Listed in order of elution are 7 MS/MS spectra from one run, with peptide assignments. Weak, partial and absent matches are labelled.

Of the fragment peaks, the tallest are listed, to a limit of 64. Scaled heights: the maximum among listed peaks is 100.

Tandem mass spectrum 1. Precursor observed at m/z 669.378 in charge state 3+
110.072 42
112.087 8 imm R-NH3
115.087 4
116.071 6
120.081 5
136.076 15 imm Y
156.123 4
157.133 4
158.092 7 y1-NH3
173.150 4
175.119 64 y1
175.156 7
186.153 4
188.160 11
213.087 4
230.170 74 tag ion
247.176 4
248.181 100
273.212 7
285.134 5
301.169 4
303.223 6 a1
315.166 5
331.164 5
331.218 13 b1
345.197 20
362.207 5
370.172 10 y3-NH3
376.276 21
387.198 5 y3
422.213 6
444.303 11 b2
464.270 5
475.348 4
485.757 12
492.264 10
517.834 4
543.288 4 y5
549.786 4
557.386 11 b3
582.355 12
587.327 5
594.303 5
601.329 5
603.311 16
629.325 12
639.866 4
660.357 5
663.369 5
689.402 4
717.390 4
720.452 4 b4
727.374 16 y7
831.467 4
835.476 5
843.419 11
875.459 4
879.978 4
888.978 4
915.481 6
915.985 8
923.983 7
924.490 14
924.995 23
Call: [TMT6plex]-TIIYASSRRPSGVPDR selected as M+2, 99%

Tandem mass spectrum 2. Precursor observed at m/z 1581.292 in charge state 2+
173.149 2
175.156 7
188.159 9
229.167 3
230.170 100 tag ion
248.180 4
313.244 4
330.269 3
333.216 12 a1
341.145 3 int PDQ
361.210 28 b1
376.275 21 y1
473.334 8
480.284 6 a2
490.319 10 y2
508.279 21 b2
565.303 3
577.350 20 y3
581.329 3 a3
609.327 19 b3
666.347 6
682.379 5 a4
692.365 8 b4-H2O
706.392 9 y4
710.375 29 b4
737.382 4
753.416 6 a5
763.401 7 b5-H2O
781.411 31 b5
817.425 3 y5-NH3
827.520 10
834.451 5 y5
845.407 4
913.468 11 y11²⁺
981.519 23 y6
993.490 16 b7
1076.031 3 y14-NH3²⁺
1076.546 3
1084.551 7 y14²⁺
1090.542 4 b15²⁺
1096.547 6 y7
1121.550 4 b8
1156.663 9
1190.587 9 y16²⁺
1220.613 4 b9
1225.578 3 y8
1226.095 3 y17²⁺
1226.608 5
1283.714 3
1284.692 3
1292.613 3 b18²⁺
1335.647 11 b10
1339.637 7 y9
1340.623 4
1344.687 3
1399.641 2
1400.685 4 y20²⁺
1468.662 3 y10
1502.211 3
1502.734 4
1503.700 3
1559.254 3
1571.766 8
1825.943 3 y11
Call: [TMT6plex]-MFTTAPDQVDK[TMT6plex]ENEDFQESNK[TMT6plex] selected as M+1, 99%

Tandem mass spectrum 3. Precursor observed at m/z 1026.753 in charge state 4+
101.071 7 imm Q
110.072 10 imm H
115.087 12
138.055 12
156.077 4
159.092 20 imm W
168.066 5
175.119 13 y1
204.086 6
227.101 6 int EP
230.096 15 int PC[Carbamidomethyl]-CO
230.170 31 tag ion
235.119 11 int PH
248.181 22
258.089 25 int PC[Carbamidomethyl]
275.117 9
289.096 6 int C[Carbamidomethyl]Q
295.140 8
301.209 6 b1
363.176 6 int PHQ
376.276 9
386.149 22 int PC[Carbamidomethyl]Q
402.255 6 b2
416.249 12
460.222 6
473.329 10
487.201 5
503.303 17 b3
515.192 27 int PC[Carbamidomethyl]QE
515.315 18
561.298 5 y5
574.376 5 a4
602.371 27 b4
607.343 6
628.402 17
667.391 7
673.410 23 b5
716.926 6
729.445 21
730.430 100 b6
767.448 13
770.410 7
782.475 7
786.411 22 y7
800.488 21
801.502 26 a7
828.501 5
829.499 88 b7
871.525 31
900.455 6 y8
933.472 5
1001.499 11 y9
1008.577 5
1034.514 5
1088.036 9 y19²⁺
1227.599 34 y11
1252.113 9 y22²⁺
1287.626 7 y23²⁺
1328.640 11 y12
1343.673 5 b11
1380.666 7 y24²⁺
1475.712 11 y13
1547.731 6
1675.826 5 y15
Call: [TMT6plex]-ATTVAGVPC[Carbamidomethyl]QEWAAQEPHQHSIFTPETNPQSGLER selected as M+1, 99%

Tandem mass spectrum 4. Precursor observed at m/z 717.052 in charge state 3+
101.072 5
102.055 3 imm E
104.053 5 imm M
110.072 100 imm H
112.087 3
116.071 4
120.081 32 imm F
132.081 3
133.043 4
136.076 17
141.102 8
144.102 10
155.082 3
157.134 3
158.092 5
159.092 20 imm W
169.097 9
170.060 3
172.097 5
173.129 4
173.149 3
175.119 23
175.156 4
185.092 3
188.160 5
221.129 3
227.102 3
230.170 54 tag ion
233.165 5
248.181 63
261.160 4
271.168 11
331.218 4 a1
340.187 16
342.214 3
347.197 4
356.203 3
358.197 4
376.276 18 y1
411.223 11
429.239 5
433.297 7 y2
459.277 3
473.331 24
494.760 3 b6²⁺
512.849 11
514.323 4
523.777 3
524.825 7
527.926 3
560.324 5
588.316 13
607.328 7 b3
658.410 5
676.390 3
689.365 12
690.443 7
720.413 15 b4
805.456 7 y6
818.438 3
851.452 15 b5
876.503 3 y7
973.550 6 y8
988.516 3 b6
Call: [TMT6plex]-ETFLMHWPAN[Deamidated]GTVGK[TMT6plex] selected as M+2, 50%

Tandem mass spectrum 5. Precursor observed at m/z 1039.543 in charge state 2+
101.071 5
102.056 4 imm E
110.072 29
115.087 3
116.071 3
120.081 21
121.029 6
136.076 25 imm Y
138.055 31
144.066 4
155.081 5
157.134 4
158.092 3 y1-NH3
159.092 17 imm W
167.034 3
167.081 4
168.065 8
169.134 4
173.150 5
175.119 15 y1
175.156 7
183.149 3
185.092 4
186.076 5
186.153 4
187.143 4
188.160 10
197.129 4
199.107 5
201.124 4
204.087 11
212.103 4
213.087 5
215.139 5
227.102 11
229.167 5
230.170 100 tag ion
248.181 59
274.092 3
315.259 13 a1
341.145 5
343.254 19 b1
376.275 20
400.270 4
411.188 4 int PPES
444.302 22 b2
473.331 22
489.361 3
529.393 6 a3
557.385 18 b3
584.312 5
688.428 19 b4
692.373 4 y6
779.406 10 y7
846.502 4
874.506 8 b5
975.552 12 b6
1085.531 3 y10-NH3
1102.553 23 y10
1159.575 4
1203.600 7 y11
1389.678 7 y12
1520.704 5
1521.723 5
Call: [TMT6plex]-ITIMWTPPESPVTGYR selected as M+1, 90%

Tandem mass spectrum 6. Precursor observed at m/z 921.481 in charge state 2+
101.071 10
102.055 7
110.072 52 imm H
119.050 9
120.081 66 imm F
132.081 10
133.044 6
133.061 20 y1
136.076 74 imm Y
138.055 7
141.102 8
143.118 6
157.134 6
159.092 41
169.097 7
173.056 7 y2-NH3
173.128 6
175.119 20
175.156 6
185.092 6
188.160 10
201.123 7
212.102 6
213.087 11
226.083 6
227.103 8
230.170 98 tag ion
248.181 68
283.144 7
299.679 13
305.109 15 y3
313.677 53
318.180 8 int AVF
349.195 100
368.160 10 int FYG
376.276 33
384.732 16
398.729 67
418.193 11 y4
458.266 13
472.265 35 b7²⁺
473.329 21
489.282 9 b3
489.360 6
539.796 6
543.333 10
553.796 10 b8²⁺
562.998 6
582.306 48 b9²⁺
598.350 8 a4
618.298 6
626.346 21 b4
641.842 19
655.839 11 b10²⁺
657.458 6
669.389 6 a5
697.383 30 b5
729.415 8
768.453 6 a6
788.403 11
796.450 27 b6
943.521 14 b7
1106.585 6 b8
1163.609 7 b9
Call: [TMT6plex]-GTTHAVFYGFLLN[Deamidated]GN selected as M+1, 85%

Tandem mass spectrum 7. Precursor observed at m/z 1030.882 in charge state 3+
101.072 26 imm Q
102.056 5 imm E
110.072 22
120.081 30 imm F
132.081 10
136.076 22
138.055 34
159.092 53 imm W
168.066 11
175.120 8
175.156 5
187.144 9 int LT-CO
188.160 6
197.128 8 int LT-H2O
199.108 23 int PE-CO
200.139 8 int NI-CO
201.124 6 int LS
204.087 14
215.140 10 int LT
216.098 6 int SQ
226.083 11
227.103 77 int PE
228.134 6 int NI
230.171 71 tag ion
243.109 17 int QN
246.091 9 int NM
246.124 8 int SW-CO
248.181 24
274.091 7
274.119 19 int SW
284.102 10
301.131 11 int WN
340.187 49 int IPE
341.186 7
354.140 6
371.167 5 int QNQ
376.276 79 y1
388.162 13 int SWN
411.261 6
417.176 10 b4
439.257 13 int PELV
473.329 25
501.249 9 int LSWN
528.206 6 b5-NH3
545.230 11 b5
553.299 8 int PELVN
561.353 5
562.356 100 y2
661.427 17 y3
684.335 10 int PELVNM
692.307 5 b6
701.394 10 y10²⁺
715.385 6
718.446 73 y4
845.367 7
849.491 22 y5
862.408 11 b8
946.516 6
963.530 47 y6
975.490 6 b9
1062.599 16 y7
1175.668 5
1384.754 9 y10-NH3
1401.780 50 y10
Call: SSQNQFGILTLSWNIPELVNMGVWK[TMT6plex], 99%

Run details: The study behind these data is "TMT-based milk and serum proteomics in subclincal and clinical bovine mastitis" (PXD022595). Source species: Bos taurus. Experimental condition: material: serum. Protein digestion was performed with trypsin. Measurements were performed with Q Exactive as the instrument.